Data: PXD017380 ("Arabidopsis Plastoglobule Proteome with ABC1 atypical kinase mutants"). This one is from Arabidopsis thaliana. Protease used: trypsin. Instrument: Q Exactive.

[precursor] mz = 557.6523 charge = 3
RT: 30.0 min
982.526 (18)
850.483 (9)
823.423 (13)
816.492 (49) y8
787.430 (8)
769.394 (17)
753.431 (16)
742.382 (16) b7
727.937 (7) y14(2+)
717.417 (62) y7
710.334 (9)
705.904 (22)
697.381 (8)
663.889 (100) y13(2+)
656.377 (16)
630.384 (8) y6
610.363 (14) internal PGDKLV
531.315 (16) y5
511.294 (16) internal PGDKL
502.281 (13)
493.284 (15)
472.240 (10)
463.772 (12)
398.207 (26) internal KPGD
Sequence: DTKPGDKLVSVADVVK
Posterior probability: 0.90
Theoretical neutral mass: 1669.9251 Da
Mass error: +6.0 ppm
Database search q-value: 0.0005
Precursor neutral mass: 1669.935 Da
Order not shown by the fragments: D1-T2, P4-K7, A12-K16
Apparently also in the isolation window: KTTESYLPPPVEGVR, charge 3, m/z 558.30; its peaks: 656.377 (y6), 753.431 (y7), 823.423 (b7), 850.483 (y8)